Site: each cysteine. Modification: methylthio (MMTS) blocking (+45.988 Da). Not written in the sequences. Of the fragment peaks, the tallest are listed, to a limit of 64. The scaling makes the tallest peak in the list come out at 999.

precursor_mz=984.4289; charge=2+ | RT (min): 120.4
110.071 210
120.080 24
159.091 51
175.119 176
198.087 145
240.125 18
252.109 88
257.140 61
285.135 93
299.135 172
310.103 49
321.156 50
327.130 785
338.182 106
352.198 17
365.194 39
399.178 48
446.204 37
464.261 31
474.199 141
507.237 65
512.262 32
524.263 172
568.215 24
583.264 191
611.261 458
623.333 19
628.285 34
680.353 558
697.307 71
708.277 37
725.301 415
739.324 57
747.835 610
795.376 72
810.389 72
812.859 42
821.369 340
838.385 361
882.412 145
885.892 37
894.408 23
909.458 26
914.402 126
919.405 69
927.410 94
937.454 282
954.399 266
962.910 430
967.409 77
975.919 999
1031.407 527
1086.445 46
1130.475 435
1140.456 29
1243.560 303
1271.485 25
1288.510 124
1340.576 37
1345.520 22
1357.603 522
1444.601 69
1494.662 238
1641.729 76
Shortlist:
1. (+26)-NGEFHNLVCSDGVWYR: medium
Observed mass: 1966.843 Da
Fragment ions: 175.119 is y1 | 338.182 is y2 | 524.263 is y3 | 623.333 is y4 | 680.353 is y5 | 795.376 is y6 | 882.412 is y7 | 1031.407 is y8 | 1130.475 is y9 | 1243.560 is y10 | 1357.603 is y11 | 1494.662 is y12 | 747.835 is y12++ | 1641.729 is y13 | 821.369 is y13++ | 885.892 is y14++ | 914.402 is y15++ | 198.087 is b2 | 327.130 is b3 | 474.199 is b4 | 611.261 is b5 | 725.301 is b6 | 838.385 is b7 | 937.454 is b8 | 1086.445 is b9 | 1288.510 is b11 | 1345.520 is b12 | 1444.601 is b13 | 321.156 is y2-NH3 | 507.237 is y3-NH3 | 1340.576 is y11-NH3 | 739.324 is y12-NH3++ | 812.859 is y13-NH3++ | 310.103 is b3-NH3 | 708.277 is b6-NH3 | 1271.485 is b11-NH3 | 299.135 is a3 | 446.204 is a4 | 583.264 is a5 | 697.307 is a6 | 810.389 is a7 | 909.458 is a8 | 975.919 is p-NH3++ | 252.109 is internal-HN | 257.140 is internal-FH-CO | 285.135 is internal-FH | 365.194 is internal-HNL | 399.178 is internal-FHN | 464.261 is internal-HNLV | 512.262 is internal-FHNL | 110.071 is Imm-H | 120.080 is Imm-F | 159.091 is Imm-W

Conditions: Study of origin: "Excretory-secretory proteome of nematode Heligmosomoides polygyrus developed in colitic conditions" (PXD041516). Organism: Heligmosomoides polygyrus bakeri. Conditions of this sample: material: excretory-secretory products; time: L4 stage (6 days post infection). Protein digestion was performed with trypsin. MS/MS acquired on LTQ Orbitrap Elite.